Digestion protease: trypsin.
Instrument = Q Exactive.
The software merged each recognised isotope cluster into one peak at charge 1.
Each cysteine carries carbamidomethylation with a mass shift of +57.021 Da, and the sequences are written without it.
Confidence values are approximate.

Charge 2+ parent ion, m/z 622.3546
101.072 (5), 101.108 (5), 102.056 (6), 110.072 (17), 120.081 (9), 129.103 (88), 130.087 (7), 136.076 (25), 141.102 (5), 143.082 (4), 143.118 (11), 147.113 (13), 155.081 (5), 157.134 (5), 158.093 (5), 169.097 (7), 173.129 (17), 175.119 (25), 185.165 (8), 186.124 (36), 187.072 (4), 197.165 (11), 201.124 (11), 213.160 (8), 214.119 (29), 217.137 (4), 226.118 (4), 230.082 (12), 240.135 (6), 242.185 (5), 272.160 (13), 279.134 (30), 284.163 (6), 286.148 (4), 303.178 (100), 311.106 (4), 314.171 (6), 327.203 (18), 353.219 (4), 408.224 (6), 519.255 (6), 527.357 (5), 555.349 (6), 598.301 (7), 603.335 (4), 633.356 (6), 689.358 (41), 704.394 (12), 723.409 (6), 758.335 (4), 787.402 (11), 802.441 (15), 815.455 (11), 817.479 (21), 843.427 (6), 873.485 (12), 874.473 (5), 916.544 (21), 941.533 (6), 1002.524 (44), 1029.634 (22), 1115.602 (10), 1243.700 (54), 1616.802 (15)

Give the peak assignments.
| m/z | ion |
|---|---|
| 175.119 | y1+ +R |
| 303.178 | y2+ +Q |
| 519.255 | y4+ +TN[Deamidated] |
| 689.358 | y6+ +GI |
| 802.441 | y7+ +I |
| 873.485 | y8+ +A |
| 1002.524 | y9+ +E |
| 1115.602 | y10+ +I |
| 242.185 | b2+ +KI |
| 555.349 | b5+ +EAI |
| 941.533 | b9+ |
| 158.093 | y1-NH3+ |
| 286.148 | y2-NH3+ |
| 353.219 | b3-H2O+ |
| 101.108 | a1+ |
| 527.357 | a5+ |
| 1243.700 | prec+ |
| 272.160 | internal GIT |
| 314.171 | internal IEA |
| 101.072 | imm Q |
| 102.056 | imm E |

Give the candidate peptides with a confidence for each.
KIEAIGITN[Deamidated]QR (99%)

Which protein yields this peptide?
Glycerol kinase, glycosomal (GK, Q9NJP9), residues 74 to 84.

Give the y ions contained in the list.
y1, y2, y4, y6, y7, y8, y9 and y10.

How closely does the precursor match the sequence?
From the calculated m/z, 622.3539, an error of +1.2 ppm follows.